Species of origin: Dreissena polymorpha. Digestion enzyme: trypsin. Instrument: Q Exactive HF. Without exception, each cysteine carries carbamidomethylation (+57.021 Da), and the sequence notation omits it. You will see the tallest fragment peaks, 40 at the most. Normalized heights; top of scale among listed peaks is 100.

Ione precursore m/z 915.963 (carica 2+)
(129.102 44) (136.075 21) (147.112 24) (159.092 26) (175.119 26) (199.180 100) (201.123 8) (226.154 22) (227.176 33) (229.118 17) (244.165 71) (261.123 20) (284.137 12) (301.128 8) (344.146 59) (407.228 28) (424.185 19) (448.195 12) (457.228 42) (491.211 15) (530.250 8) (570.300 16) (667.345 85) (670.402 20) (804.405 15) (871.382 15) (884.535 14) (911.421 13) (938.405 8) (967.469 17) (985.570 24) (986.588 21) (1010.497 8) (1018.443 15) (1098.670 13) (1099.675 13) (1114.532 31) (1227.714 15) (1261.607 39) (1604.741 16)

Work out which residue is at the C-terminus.
K, that is, lysine.

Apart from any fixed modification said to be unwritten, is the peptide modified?
No reportable modification.

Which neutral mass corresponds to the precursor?
It is 1829.911 Da, since (m/z − 1.00728) × 2 gives that value.

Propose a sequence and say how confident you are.
1) LIDDLFFYHPYYPK [0.99]

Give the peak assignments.
129.10 [y(1)-H2O], 136.08 [imm(Y)], 147.11 [y(1)], 199.18 [a(2)], 201.12 [int(ID-CO)], 226.15 [y(2)-H2O], 227.18 [b(2)], 229.12 [int(ID)], 244.17 [y(2)], 261.12 [int(PY)], 301.13 [int(YH)], 344.15 [int(IDD)], 407.23 [y(3)], 424.19 [int(PYY)], 448.20 [int(FYH)], 457.23 [b(4)], 491.21 [int(DDLF)], 570.30 [y(4)], 667.35 [y(5)], 804.41 [y(6)], 967.47 [y(7)], 1114.53 [y(8)], 1261.61 [b(10)], 1604.74 [y(12)]

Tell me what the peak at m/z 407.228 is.
What appears at m/z 407.228 is y(3), namely the last 3 residues (YPK), charge 1+.